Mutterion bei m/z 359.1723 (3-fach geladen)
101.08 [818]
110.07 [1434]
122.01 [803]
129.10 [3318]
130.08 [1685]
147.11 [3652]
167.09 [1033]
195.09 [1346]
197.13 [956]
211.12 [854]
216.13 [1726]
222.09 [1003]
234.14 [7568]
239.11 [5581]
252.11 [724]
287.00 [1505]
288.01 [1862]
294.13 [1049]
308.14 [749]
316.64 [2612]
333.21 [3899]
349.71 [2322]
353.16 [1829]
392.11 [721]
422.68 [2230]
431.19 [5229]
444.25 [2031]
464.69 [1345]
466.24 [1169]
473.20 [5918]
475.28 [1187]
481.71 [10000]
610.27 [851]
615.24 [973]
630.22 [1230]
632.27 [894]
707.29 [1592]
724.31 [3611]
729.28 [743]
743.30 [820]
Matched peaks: 147.11 = y1 +K, 234.14 = y2 +S, 333.21 = y3 +V, 610.27 = y5 +C(mmts)Q, 724.31 = y6 +N, 431.19 = y7^2+ +H, 481.71 = y8^2+ +T, 466.24 = b4, 615.24 = b5 +C(mmts), 743.30 = b6 +Q, 130.08 = y1-NH3, 444.25 = y4-NH3, 707.29 = y6-NH3, 422.68 = y7-NH3^2+, 473.20 = y8-NH3^2+, 197.13 = b2-H2O, 211.12 = internal TH-CO, 239.11 = internal TH, 252.11 = internal HN, 353.16 = internal THN, 392.11 = internal NC(mmts)Q, 110.07 = H immonium
Leading candidate: LTHNC(mmts)QVSK [high, 99%]
Formula: C43H74N14O14S2
Calculated monoisotopic mass: 1074.4950 Da
Intensity explained: 71%
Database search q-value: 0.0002
Source protein: Transthyretin-like family protein (HPBE_LOCUS9296, A0A183FP04)
Organism: Heligmosomoides polygyrus
Order taken from the database: none

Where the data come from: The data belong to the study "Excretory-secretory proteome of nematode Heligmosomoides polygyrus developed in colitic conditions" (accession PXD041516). The sample analysed here came from Heligmosomoides polygyrus bakeri. L4 larvae collected 6 days post infection, cultured in vitro by sex; excretory-secretory proteins trypsin digested; LC-MS/MS on LTQ Orbitrap Elite (HCD); Mascot search against NCBInr Nematoda. Sample details: material: excretory-secretory products; time: L4 stage (6 days post infection). Protein cleavage by trypsin. Measured on LTQ Orbitrap Elite.